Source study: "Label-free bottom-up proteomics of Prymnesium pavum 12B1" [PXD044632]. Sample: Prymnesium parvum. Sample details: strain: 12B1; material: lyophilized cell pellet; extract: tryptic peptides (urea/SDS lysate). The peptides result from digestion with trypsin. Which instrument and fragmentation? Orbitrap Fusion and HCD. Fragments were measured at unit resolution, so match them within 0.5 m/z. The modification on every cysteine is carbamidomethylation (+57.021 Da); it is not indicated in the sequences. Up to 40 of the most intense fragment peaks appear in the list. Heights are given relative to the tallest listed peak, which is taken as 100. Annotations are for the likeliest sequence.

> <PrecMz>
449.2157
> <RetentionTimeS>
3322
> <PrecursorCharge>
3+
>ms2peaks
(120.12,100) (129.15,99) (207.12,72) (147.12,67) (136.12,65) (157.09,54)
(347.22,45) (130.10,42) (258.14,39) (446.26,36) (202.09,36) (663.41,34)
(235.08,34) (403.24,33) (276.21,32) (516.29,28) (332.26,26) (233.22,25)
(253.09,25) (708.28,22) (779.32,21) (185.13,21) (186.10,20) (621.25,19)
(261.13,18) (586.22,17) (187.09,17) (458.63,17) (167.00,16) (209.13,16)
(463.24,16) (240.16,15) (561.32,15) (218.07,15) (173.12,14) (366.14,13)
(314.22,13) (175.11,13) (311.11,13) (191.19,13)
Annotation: Imm-F (120.12); y(1)-18 (129.15); y(1) (147.12); y(3) (347.22); y(4) (446.26); b(2) (202.09); y(2) (276.21); y(9)^2 (516.29); y(6) (708.28); y(7) (779.32); b(2)-17 (185.13); y(8)^2 (458.63); y(5) (561.32); b(6)-17^2 or b(6)-18^2 (311.11)
Interpretation: SNLDHAFDVAEK
Estimated probability: 99%
Modifications: none
Calculated mass: 1344.6310 Da
Precursor error: -4.2 ppm
Intensity explained: 45%
Backbone bonds with an ion: 10 of 11
Source protein: Calmodulin (AB1Y20_018099, A0AB34JND5)
Taxon: Prymnesium parvum
Neutral mass: 1344.625 Da
Order not shown by the fragments: S1-N2